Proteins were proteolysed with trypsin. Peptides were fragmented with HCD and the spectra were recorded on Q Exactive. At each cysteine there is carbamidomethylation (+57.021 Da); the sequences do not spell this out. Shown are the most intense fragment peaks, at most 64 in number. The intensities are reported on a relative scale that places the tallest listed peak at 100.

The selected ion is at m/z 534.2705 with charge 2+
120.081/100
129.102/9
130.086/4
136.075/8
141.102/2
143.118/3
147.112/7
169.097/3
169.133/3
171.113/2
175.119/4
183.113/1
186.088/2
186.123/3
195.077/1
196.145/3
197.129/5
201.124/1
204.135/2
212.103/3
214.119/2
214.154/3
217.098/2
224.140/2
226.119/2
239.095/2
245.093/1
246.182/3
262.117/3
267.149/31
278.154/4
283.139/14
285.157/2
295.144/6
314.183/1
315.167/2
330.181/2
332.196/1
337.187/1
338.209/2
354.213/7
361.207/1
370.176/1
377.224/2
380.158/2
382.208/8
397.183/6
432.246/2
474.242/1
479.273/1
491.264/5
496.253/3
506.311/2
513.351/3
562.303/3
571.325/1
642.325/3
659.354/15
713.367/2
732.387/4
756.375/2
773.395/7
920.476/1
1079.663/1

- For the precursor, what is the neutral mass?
  The neutral mass is 1066.526 Da, from (m/z − 1.00728) × 2.

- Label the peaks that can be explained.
  imm(F) = 120.081; y1-H2O = 129.102; y1-NH3 = 130.086; int. PA-CO = 141.102; y1 = 147.112; int. PA = 169.097; int. AN = 186.088; int. NV-CO = 186.123; int. NP = 212.103; int. NV = 214.119; int. FN = 262.117; a2 = 267.149; y2 = 278.154; int. NPA = 283.139; int. ANV = 285.157; b2 = 295.144; y6++ = 330.181; y3 = 377.224; int. PANV = 382.208; int. NPAN = 397.183; y4-NH3 = 474.242; y4 = 491.264; y5 = 562.303; y6-NH3 = 642.325; y6 = 659.354; y7-NH3 = 756.375; y7 = 773.395; y8 = 920.476

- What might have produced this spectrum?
  FFNPANVMK (prob. 0.99)

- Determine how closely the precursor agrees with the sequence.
  m/z (calc) = 534.2708; error = -0.5 ppm.

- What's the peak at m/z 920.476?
  Identity of m/z 920.476: y8 - the last 8 residues (FNPANVMK), charge 1+.

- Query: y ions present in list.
  y1, y2, y3, y4, y5, y6, y7 and y8.